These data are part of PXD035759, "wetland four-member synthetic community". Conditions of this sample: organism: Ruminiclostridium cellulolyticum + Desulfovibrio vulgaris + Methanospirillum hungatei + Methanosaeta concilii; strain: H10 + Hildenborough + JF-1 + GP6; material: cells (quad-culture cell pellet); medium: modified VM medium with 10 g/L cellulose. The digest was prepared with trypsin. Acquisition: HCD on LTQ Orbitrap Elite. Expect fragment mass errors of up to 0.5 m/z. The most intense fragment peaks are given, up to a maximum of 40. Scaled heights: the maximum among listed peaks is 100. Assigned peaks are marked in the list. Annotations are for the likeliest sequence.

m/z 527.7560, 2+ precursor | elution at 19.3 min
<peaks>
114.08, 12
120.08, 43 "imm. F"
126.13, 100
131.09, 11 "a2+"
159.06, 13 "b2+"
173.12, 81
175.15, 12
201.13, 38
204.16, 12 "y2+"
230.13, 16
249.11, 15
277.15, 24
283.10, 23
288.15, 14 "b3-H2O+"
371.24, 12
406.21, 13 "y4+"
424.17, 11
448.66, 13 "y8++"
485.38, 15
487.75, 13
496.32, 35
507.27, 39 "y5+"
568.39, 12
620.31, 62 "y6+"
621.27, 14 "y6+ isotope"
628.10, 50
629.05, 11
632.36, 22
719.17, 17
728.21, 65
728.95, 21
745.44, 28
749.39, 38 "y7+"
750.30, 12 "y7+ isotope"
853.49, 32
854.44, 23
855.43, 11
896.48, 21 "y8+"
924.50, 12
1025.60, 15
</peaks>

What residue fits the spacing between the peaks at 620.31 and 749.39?
They sit 129.08 apart, and that matches glutamate (E) (residue mass 129.04).

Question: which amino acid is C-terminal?
It is lysine (K).

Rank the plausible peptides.
ASFEITSDGK
ID confidence: firm

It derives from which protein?
Glucanase (Ccel_0732, B8I7V4, Ruminiclostridium cellulolyticum), residues 59 to 68.